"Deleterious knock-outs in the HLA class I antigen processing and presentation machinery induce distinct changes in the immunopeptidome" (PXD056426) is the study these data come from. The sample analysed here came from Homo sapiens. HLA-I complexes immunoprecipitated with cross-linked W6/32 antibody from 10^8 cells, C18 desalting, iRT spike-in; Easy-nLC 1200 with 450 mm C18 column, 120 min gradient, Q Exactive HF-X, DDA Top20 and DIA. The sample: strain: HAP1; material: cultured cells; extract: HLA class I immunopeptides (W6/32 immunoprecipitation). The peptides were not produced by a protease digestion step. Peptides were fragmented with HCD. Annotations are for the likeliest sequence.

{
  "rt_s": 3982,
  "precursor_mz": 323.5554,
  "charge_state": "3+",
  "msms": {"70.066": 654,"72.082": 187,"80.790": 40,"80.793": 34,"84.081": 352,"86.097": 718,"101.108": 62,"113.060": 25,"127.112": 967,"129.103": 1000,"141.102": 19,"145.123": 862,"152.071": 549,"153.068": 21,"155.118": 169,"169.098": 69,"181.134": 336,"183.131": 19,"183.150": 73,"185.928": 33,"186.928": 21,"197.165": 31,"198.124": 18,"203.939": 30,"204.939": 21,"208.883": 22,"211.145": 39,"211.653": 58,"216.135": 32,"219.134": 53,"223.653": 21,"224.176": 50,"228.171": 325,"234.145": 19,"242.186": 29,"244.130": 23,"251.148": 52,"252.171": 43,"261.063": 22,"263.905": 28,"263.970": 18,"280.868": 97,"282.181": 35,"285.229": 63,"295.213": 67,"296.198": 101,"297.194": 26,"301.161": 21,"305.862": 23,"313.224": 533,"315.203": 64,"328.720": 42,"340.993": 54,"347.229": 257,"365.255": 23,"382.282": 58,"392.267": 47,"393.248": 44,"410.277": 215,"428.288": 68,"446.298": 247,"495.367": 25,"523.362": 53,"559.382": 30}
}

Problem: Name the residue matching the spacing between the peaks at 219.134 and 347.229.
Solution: The residue matching the gap of 128.095 is lysine (K), residue mass 128.095.

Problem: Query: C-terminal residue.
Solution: L/I = leucine or isoleucine.

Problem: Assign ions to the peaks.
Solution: 219.134 y2, 347.229 y3, 446.298 y4, 223.653 y4^2, 559.382 y5, 328.720 y6^2, 242.186 b2, 313.224 b3, 410.277 b4, 523.362 b5, 428.288 y4-18, 224.176 b2-18, 295.213 b3-18, 296.198 b3-17, 392.267 b4-18, 393.248 b4-17, 101.108 a1, 285.229 a3, 382.282 a4, 495.367 a5, 282.181 internal-IAP, 297.194 internal-VKS-18, 315.203 internal-VKS, 70.066 imm. P, 72.082 imm. V, 84.081 imm. K-17, 86.097 imm. L/I

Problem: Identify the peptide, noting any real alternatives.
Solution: KIAPLVKSL
Confidence: 99%

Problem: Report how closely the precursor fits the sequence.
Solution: Calculated m/z: 323.5549; error: +1.4 ppm.

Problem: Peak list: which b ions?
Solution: b2, b3, b4 and b5.

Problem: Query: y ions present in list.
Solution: y2, y3, y4, y5 and y6.

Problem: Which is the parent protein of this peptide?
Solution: Acyl-CoA 6-desaturase (FADS2, O95864), residues 398 to 406.